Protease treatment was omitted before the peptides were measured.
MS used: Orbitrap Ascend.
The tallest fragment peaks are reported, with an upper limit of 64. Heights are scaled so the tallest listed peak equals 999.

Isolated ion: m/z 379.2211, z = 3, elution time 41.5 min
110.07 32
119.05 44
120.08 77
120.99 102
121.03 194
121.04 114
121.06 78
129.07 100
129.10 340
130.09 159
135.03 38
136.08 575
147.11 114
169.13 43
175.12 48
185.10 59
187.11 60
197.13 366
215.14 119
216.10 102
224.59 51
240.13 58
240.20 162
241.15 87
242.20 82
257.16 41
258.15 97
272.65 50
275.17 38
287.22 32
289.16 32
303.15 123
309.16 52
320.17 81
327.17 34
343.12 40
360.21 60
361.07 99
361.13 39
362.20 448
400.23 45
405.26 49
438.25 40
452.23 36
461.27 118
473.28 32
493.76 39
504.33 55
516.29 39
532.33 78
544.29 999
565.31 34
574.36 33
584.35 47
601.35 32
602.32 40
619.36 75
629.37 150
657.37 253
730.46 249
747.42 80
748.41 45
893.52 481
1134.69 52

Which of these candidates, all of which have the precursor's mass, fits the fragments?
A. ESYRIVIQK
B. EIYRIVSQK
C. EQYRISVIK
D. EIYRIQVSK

Candidate B, EIYRIVSQK.

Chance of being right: 99%
Marked peaks: y1-H2O+ 129.10 | y1-NH3+ 130.09 | imm Y 136.08 | y1+ 147.11 | int VS 187.11 | a2+ 215.14 | int SQ 216.10 | y2-H2O+ 257.16 | y2-NH3+ 258.15 | b4-H2O++ 272.65 | y2+ 275.17 | int YR 320.17 | y3+ 362.20 | y4+ 461.27 | int YRIV 532.33 | b4-H2O+ 544.29 | y5+ 574.36 | b5-H2O+ 657.37 | y6+ 730.46 | y7+ 893.52